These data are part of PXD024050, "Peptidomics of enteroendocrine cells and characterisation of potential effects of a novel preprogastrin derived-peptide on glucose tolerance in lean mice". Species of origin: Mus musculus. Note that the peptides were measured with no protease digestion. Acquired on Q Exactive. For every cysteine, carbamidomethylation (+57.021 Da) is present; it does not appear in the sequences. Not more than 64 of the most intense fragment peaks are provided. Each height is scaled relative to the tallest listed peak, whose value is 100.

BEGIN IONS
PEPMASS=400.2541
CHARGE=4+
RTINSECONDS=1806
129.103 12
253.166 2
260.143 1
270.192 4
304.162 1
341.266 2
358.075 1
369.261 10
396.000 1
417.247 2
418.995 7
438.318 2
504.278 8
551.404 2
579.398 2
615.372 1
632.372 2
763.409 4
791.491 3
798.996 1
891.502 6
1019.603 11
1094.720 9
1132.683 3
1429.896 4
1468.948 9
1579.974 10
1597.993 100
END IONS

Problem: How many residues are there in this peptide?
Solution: It contains 13 residues.

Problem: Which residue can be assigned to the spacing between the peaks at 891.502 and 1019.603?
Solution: Gap of 128.101 observed, consistent with residue mass 128.095 for lysine (K).

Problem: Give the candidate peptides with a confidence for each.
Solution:
- IRVPLKKMKSIRE, almost certain, 99%

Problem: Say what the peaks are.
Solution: 304.162 y2 +RE, 417.247 y3 +I, 504.278 y4 +S, 632.372 y5 +K, 763.409 y6 +M, 891.502 y7 +K, 1019.603 y8 +K, 1132.683 y9 +L, 615.372 y10^2+ +P, 270.192 b2 +IR, 369.261 b3 +V, 579.398 b5 +PL, 1094.720 b9, 253.166 b2-NH3, 341.266 a3, 551.404 a5, 396.000 p-NH3^4+, 1597.993 p